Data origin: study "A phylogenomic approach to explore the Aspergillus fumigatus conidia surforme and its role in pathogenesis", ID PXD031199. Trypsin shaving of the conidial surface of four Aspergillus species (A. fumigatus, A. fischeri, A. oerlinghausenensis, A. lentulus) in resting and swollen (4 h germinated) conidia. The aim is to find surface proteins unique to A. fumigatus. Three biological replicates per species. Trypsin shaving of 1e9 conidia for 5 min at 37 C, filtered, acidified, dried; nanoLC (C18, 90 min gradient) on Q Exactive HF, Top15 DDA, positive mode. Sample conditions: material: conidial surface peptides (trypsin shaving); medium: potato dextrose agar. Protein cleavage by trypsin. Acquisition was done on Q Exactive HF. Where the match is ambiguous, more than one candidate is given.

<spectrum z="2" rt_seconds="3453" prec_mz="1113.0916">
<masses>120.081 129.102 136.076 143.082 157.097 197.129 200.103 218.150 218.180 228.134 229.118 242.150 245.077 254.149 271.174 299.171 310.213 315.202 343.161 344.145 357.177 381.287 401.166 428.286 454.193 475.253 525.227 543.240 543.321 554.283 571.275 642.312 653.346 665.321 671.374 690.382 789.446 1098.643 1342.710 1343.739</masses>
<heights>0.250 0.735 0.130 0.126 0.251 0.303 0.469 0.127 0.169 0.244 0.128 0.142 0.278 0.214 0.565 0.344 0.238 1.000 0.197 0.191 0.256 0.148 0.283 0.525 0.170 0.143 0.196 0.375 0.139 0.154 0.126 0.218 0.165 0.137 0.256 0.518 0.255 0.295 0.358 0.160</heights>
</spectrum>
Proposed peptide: AAGVEDVQIDEPVLVFDLPAK
Match probability: 0.99
PTMs: none
Calculated monoisotopic mass: 2224.1627 Da
Error: +2.7 ppm
Matched intensity: 84%
Bonds covered: 12 of 20
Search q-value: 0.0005
Measured neutral mass: 2224.169 Da
Residues the ladder does not order: E5-D6, Q8-I9, D10-E11, P12-L14, F16-D17, A20-K21
Identified fragments: {"315.202": "y3", "129.102": "y1-H2O", "271.174": "a4", "428.286": "y4", "690.382": "y6", "200.103": "b3", "543.240": "b6", "1342.710": "y12", "299.171": "b4", "197.129": "int PV", "1098.643": "y10", "401.166": "int GVED", "245.077": "int ED", "357.177": "int QID", "671.374": "int PVLVFD", "789.446": "y7", "157.097": "int GV", "120.081": "imm F", "228.134": "int VQ", "310.213": "int PVL", "642.312": "b7", "343.161": "int DVQ", "525.227": "b6-H2O", "344.145": "int VED", "475.253": "int LVFD", "242.150": "int QI", "229.118": "int VE", "218.150": "y2", "143.082": "b2"}